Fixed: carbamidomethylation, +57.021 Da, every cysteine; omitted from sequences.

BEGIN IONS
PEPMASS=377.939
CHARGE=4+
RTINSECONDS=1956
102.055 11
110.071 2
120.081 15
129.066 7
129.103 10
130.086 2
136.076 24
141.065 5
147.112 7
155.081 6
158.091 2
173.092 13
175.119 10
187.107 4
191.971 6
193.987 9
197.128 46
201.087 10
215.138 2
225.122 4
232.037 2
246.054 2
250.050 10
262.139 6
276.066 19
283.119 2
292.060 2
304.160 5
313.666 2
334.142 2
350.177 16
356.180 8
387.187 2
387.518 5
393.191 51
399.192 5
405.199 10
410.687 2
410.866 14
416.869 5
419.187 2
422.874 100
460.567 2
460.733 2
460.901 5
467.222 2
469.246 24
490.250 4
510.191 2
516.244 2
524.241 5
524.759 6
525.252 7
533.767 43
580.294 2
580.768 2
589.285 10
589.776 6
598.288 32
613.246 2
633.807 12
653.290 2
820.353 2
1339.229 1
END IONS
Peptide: ELAEEKREGYER
Assignment confidence: very high
PTMs: none; Formula: C63H101N19O24; Calculated monoisotopic mass: 1507.7267 Da; Share of listed intensity explained: 56%; Source protein: Ferritin light chain (FTL, P02792); Residues the ladder does not order: none
Assigned peaks:
175.119 y1
304.160 y2
467.222 y3
524.241 y4
653.290 y5
405.199 y6 2+
469.246 y7 2+
533.767 y8 2+
356.180 y8 3+
598.288 y9 2+
399.192 y9 3+
633.807 y10 2+
422.874 y10 3+
460.567 y11 3+
158.091 y1-NH3
460.733 y7-NH3 2+
524.759 y8-H2O 2+
525.252 y8-NH3 2+
589.285 y9-H2O 2+
589.776 y9-NH3 2+
225.122 b2-H2O
102.055 a1
215.138 a2
173.092 internal-AE-CO
201.087 internal-AE
387.187 internal-EEK
136.076 imm(Y)

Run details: This one is from Homo sapiens. Digest: trypsin. Peptide fragmentation: HCD.